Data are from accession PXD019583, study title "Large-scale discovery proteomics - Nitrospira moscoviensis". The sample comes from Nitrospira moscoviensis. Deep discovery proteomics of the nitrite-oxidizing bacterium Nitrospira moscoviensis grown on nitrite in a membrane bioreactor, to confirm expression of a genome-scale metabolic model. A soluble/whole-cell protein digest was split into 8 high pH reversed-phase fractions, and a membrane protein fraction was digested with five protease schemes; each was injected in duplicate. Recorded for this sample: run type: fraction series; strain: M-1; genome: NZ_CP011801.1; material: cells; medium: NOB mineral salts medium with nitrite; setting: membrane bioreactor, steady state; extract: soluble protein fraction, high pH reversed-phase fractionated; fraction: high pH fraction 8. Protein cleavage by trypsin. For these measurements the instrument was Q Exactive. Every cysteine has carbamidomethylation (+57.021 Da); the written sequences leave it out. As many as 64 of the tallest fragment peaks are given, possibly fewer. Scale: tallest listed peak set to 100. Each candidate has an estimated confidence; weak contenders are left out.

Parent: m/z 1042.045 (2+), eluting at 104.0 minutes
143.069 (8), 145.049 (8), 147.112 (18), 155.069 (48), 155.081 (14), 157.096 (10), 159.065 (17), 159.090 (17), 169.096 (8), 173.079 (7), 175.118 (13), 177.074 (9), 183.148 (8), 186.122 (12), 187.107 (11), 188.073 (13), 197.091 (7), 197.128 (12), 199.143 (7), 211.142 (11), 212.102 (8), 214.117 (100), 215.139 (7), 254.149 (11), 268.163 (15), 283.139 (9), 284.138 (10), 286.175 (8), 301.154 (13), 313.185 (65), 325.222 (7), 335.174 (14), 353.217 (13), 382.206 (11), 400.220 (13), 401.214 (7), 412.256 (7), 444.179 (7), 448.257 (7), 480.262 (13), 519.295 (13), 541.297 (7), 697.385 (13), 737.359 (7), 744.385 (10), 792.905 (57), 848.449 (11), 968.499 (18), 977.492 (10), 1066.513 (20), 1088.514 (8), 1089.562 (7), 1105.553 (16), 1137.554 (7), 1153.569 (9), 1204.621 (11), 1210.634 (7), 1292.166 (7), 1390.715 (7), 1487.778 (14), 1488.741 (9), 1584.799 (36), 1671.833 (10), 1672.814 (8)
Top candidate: VNVVSPPWVQETLDALGMK
Confidence: secure
Other contenders: none close
Modifications: none
Monoisotopic mass: 2082.0820 Da
Intensity explained: 59%
Bonds covered: 13 of 18
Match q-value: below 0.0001
Protein match: Aklaviketone reductase (NITMOv2_2254, A0A0K2GCI7)
Residues: 149-167
Taxon: Nitrospira moscoviensis
Precursor neutral mass: 2082.075 Da
Residues the ladder does not order: V1-N2, P7-W8, T12-D14, G17-M18
Assignments: y1 = 147.112; y3 = 335.174; y4 = 448.257; y5 = 519.295; y8 = 848.449; y9 = 977.492; y10 = 1105.553; y11 = 1204.621; y13(2+) = 744.385; y14 = 1584.799; y14(2+) = 792.905; y15 = 1671.833; b2 = 214.117; b3 = 313.185; b4 = 412.256; y10-17 = 1088.514; b2-17 = 197.091; b10-17 = 1089.562; a2 = 186.122; VS-18 internal = 169.096; VS internal = 187.107; TL-18 internal = 197.128; VV internal = 199.143; TL internal = 215.139; VVS-18 internal = 268.163; PW internal = 284.138; VVS internal = 286.175; NVVS internal = 400.220; PPWV internal = 480.262; PPWVQE internal = 737.359; imm W = 159.090